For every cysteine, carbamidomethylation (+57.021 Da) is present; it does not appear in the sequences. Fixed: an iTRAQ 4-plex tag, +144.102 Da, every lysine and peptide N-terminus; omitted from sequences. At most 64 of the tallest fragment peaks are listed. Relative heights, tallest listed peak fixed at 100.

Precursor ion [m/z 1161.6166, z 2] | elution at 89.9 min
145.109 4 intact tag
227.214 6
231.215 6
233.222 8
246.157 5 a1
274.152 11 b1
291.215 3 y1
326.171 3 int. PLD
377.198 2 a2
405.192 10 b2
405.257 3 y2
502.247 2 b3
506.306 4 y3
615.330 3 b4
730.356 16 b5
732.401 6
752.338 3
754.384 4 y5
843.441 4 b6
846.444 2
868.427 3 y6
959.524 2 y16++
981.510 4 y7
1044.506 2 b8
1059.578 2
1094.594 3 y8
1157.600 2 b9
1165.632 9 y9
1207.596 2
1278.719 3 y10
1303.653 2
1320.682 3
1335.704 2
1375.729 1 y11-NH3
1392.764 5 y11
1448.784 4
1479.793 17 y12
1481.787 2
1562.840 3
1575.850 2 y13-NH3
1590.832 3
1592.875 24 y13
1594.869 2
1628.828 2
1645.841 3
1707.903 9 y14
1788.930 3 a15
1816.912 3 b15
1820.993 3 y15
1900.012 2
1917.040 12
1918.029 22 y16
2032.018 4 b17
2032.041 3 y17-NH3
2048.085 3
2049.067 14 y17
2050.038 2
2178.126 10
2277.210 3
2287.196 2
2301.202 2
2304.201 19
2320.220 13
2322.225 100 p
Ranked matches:
1. EMPLDISNIAILNPETNK with a sodium ion in place of a proton (+21.982 Da) (unlocalised) (0.90)
From protein: Large ribosomal subunit protein uL24 (rplX, Q5F5T8)
Measured neutral mass: 2321.219 Da

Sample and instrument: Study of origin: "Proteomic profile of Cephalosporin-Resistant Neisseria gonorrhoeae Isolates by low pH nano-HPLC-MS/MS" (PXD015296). The analysed material came from Neisseria gonorrhoeae. Experimental condition: material: cells; medium: GC agar; time: 20 h growth; extract: whole-cell lysate, tryptic peptides; itraq channels: reference strain ATCC 49226 (114) and three cephalosporin-resistant clinical isolates (115, 116, 117). Proteins were digested with trypsin. MS used: Q Exactive.